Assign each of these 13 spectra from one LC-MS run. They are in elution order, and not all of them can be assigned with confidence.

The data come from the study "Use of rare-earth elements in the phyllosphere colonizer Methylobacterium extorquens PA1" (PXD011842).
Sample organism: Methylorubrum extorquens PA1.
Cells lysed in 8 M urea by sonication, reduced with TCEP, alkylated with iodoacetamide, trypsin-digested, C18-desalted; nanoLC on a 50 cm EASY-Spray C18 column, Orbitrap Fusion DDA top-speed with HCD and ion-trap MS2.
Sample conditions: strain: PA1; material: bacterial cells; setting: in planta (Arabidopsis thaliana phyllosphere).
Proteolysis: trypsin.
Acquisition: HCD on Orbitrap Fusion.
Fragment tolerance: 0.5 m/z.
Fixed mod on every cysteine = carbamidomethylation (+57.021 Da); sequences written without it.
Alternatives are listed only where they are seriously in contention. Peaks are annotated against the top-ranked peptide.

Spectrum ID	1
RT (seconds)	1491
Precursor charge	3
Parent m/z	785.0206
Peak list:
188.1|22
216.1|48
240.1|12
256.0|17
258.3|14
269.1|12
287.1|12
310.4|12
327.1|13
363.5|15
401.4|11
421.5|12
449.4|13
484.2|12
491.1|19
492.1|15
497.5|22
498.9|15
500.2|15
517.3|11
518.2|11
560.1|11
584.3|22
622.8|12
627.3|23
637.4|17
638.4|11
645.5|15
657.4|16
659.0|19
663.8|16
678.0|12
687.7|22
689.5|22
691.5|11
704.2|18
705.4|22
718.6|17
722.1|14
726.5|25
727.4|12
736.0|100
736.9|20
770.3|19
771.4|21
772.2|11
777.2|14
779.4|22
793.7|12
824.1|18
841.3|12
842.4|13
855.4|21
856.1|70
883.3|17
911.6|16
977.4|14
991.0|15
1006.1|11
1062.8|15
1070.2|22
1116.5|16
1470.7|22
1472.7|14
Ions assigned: 584.3 y5 | 726.5 y7 | 841.3 y8 | 421.5 y8++ | 1116.5 y11 | 659.0 y13++ | 687.7 y14++ | 1470.7 y15 | 736.0 y15++ | 771.4 y16++ | 977.4 y20++ | 216.1 b2 | 287.1 b3 | 401.4 b5 | 883.3 b10 | 258.3 y2-NH3 | 637.4 y6-H2O | 269.1 b3-H2O | 327.1 b4-NH3 | 627.3 b7-NH3 | 188.1 a2 | 491.1 y15+++ or b11++ | 855.4 y18++ or a10 | 779.4 precursor-H2O+++ | 727.4 y7 13C
Likeliest peptide: NTAGGDQPAAPGTVGAM[Oxidation]N[Deamidated]AAGHDQK - fairly confident
Modified residues: oxidation on M17 and deamidation on N18
Elemental formula: C94H149N31O38S
Backbone bonds with an ion: 11 of 24

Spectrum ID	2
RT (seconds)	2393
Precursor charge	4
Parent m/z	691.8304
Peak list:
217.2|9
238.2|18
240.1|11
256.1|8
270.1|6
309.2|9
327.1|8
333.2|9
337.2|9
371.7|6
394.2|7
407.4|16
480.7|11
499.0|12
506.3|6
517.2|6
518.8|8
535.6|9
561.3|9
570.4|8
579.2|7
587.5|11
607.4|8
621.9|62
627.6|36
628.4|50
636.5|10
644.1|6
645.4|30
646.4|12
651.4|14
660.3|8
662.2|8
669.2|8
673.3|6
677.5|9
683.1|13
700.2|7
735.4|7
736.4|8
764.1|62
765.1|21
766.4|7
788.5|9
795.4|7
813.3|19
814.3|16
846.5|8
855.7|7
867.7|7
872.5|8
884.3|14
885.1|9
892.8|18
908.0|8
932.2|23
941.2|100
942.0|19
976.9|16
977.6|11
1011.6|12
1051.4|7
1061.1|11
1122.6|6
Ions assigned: 333.2 y3 | 1011.6 y9 | 506.3 y9++ | 735.4 y14++ | 764.1 y15++ | 892.8 y18++ | 941.2 y19++ | 976.9 y20++ | 651.4 y20+++ | 788.5 y24+++ | 217.2 b2 | 517.2 b6 | 645.4 b7 | 884.3 b10 | 932.2 y19-H2O++ | 621.9 y19-H2O+++ | 270.1 b3-H2O | 327.1 b4-H2O | 795.4 b9-H2O | 1122.6 b13-NH3 | 813.3 b9 or y16++ | 646.4 b7 13C
Likeliest peptide: N[Deamidated]TAGGDQPAAPGTVGAMNAAGHDQKLGEK - fairly confident
Modified residues: deamidation on N1
Elemental formula: C113H182N36O43S
Backbone bonds with an ion: 11 of 28

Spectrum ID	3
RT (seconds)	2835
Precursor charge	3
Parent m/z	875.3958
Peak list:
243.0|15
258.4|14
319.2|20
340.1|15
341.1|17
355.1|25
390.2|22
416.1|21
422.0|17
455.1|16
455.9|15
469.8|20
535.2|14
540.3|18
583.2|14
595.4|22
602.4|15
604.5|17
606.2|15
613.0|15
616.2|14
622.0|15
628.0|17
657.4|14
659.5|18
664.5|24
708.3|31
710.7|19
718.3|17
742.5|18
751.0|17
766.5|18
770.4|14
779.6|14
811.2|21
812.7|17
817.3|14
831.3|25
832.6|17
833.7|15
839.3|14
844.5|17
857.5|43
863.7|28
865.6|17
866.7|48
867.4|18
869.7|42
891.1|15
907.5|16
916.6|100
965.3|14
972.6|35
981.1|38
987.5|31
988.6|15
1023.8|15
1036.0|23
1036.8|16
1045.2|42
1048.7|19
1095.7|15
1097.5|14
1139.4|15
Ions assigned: no ion series assigned
Likeliest peptide: unassigned

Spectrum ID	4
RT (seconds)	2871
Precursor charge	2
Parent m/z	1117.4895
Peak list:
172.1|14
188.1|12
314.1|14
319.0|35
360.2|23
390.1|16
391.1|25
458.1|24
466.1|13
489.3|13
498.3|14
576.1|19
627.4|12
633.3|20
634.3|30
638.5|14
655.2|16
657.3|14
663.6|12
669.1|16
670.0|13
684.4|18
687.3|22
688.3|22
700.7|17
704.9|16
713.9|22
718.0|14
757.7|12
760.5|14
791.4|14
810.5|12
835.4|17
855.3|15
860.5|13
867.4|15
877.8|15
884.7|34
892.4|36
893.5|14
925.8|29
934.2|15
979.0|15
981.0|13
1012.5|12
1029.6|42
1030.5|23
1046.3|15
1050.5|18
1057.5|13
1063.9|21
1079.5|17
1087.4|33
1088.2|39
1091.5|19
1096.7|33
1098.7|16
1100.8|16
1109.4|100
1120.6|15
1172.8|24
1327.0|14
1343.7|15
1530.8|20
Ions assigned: 360.2 y3 | 633.3 y6 | 835.4 y8 | 892.4 y9 | 1029.6 y10 | 1343.7 y13 | 172.1 b1 | 319.0 b2 | 390.1 b3 | 687.3 b6-H2O | 1109.4 precursor-NH3++ | 893.5 y9 13C | 1030.5 y10 13C
Likeliest peptide: [Carbamyl]-QFAESVGENTVHGSDSADNAR - fairly confident
Modified residues: carbamylation on the N-terminus
Elemental formula: C89H136N30O38
Backbone bonds with an ion: 9 of 20

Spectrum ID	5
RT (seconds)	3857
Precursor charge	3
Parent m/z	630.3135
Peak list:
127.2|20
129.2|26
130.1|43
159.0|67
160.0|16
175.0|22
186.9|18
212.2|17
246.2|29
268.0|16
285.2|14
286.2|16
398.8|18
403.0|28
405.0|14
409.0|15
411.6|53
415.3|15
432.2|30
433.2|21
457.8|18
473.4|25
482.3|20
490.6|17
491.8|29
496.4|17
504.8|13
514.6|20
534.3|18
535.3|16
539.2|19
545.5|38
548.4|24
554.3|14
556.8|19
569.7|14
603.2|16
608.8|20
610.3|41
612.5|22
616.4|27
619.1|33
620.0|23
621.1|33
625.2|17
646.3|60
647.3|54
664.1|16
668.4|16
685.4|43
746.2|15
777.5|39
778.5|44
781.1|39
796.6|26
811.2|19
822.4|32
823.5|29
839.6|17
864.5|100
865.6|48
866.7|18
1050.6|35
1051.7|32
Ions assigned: 175.0 y1 | 246.2 y2 | 432.2 y3 | 545.5 y4 | 646.3 y5 | 777.5 y6 | 864.5 y7 | 1050.6 y8 | 285.2 b2 | 554.3 b5 | 839.6 b7 | 556.8 b9++ | 822.4 b13++ | 664.1 b11-H2O++ | 415.3 y3-NH3 or b10+++ | 668.4 b6 or y10++ | 159.0 immonium W | 865.6 y7 13C
Likeliest peptide: QRPGDNK[Carbamyl]WSMTIWAR - tentative

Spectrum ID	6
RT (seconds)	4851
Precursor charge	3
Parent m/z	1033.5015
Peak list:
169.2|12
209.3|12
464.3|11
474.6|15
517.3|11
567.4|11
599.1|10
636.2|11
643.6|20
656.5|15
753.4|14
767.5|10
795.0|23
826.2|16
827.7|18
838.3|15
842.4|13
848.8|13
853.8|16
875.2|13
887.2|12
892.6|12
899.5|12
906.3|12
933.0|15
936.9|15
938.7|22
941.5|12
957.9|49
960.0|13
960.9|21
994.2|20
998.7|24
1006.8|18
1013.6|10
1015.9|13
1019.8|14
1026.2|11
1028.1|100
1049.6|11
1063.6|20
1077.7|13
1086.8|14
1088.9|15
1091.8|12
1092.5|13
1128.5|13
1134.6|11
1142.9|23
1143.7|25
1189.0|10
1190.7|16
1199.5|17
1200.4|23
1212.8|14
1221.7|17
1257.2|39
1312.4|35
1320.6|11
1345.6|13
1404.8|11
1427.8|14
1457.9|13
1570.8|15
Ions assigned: no ion series assigned
Likeliest peptide: no confident match

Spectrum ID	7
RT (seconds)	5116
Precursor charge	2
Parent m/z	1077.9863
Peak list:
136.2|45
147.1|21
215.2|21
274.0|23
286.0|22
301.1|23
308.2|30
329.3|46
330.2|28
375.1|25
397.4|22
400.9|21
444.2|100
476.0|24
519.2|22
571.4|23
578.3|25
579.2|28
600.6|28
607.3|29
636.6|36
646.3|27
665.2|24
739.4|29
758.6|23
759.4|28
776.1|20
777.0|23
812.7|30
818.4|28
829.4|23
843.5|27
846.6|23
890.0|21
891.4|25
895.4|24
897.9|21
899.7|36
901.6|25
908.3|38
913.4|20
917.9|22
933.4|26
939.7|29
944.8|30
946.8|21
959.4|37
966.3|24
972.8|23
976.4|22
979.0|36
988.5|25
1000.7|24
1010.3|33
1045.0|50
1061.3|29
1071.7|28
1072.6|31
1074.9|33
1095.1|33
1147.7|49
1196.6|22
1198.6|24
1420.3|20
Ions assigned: 147.1 y1 | 578.3 y5 | 899.7 y8 | 1000.7 y9 | 1147.7 y10 | 329.3 b3 | 444.2 b4 | 607.3 b5 | 646.3 b6-H2O | 818.4 b8-H2O | 301.1 a3 | 136.2 immonium Y
Likeliest peptide: [Carbamyl]-ADVDYGTATAFTTYGTCGIK - tentative

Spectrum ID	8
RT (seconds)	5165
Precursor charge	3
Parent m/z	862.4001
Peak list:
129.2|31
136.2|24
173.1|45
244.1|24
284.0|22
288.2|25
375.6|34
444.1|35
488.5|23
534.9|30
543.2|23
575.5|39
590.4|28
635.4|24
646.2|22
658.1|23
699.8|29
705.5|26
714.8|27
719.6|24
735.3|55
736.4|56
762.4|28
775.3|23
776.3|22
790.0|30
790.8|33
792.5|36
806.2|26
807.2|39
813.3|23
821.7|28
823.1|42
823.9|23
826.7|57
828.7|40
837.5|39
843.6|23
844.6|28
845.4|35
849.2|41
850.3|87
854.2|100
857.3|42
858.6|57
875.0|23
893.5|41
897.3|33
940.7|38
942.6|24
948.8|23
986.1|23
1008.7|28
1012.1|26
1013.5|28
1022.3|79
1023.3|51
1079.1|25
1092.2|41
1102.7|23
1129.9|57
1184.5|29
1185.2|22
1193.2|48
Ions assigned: 735.3 y6 | 806.2 y7 | 893.5 y8 | 705.5 y12++ | 826.7 y14++ | 940.7 y16++ | 1022.3 y17++ | 714.8 y18+++ | 1193.2 y20++ | 444.1 b4 | 543.2 b5 | 875.0 y15-H2O++ | 173.1 a2 | 136.2 immonium Y
Likeliest peptide: SLQDVYLDELKDSWSAN[Deamidated]DQMAR - tentative; SLQDVYLDELKDSWSANDQ[Deamidated]MAR - doubtful
Localization is not certain.

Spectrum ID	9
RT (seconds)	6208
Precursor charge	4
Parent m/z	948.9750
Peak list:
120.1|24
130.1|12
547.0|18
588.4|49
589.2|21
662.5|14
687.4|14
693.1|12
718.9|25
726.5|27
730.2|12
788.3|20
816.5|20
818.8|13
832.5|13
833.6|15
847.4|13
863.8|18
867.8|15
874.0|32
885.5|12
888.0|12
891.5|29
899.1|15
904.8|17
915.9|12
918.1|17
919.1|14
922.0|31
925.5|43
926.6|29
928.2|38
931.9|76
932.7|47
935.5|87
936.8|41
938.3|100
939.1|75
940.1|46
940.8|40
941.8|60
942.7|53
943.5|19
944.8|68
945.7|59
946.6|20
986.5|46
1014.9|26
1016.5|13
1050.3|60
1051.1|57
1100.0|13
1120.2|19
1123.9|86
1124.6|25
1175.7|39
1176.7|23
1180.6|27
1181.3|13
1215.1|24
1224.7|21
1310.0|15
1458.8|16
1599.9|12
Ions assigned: 832.5 y7 | 1175.7 y10 | 588.4 y10++ | 928.2 b17++ | 986.5 b18++ | 1014.9 b19++ | 1050.3 b20++ | 1123.9 b21++ | 1180.6 b22++ | 1310.0 b25++ | 130.1 y1-NH3 | 120.1 immonium F | 1176.7 y10 13C
Likeliest peptide: AGATADRNGFFYVLDRTN[Deamidated]GAFLSATPFVSNINWAK - tentative; AGATADRN[Deamidated]GFFYVLDRTNGAFLSATPFVSNINWAK - doubtful
Localization is not certain.

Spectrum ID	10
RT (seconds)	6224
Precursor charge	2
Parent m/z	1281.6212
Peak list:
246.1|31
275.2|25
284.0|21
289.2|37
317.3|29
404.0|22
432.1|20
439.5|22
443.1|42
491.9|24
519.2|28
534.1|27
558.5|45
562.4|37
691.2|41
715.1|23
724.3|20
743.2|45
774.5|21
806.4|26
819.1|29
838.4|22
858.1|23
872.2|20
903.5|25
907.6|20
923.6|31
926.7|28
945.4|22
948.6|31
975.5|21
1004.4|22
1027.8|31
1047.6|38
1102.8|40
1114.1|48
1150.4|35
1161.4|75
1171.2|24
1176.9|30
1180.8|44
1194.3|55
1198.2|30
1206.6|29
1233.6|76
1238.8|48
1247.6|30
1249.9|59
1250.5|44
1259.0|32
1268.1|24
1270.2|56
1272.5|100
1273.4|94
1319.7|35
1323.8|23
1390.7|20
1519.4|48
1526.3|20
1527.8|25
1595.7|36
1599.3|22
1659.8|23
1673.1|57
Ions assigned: 275.2 y2 | 558.5 y4 | 774.5 y6 | 1047.6 y9 | 1323.8 y11 | 1673.1 y14 | 246.1 b2 | 317.3 b3 | 404.0 b4 | 562.4 b6 | 289.2 a3 | 1272.5 precursor-H2O++
Likeliest peptide: [Carbamyl]-SDASGTTNIFTTYLSSVSEPWKK - doubtful

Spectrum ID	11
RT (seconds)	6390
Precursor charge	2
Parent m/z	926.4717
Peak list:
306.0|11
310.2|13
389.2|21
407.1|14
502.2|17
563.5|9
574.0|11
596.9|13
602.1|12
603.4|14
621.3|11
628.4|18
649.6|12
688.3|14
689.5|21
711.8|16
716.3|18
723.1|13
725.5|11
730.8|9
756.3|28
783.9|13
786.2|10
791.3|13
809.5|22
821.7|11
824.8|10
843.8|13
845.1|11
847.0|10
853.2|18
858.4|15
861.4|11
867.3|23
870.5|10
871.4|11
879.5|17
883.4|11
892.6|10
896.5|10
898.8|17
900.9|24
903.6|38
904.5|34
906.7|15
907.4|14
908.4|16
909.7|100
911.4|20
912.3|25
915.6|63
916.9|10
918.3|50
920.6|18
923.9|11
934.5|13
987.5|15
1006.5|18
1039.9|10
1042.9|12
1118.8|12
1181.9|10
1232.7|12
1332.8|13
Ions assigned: 310.2 y2 | 934.5 y7 | 1118.8 y9 | 1332.8 y11 | 306.0 b2 | 407.1 b3 | 621.3 b5 | 987.5 y8-H2O | 389.2 b3-H2O | 502.2 b4-H2O | 603.4 b5-H2O | 716.3 b6-H2O
Likeliest peptide: [Carbamyl]-FDTLTLLADHMQIYK - fairly confident
Modified residues: carbamylation on the N-terminus
Elemental formula: C84H130N20O25S
Backbone bonds with an ion: 7 of 14

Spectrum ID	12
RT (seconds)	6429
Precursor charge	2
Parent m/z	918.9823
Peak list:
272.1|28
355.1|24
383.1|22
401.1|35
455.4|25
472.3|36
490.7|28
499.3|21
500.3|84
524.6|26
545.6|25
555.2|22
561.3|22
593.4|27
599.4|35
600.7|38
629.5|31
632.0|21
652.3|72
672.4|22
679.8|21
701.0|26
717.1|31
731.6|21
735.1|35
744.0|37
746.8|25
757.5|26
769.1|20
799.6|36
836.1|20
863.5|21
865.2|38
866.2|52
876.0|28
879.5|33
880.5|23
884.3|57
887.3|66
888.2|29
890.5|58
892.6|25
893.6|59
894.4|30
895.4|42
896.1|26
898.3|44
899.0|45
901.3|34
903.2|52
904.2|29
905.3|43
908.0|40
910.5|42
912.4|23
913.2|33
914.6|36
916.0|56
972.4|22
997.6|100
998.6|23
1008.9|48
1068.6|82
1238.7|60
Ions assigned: 555.2 y5 | 652.3 y6 | 997.6 y9 | 499.3 y9++ | 1068.6 y10 | 1238.7 y12 | 272.1 b3 | 401.1 b4 | 500.3 b5 | 599.4 b6 | 383.1 b4-H2O | 998.6 y9 13C
Likeliest peptide: N[Deamidated]GVEVVGLAPTFPGGFFK - fairly confident
Modified residues: deamidation on N1
Elemental formula: C88H129N19O24
Backbone bonds with an ion: 8 of 17

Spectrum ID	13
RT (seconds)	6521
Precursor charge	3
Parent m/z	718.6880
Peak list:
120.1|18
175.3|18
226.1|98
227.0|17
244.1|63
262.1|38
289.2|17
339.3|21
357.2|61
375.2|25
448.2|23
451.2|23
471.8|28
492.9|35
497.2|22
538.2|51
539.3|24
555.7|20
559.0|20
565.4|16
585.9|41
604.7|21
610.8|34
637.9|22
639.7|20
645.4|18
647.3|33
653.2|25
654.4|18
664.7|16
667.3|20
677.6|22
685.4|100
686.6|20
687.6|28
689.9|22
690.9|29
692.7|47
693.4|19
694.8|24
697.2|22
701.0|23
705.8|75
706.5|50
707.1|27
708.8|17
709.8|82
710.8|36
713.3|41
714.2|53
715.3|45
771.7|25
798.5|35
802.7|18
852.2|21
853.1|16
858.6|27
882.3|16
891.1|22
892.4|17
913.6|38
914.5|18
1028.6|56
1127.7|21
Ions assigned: 262.1 y2 | 375.2 y3 | 538.2 y4 | 685.4 y5 | 798.5 y6 | 913.6 y7 | 1028.6 y8 | 1127.7 y9 | 244.1 b2 | 357.2 b3 | 714.2 b7 | 667.3 y5-H2O | 226.1 b2-H2O | 339.3 b3-H2O | 120.1 immonium F | 539.3 y4 13C | 914.5 y7 13C
Likeliest peptide: [Carbamyl]-SILQGDGNQAVDDLFYLSR - fairly confident
Modified residues: carbamylation on the N-terminus
Elemental formula: C93H144N26O33
Backbone bonds with an ion: 11 of 18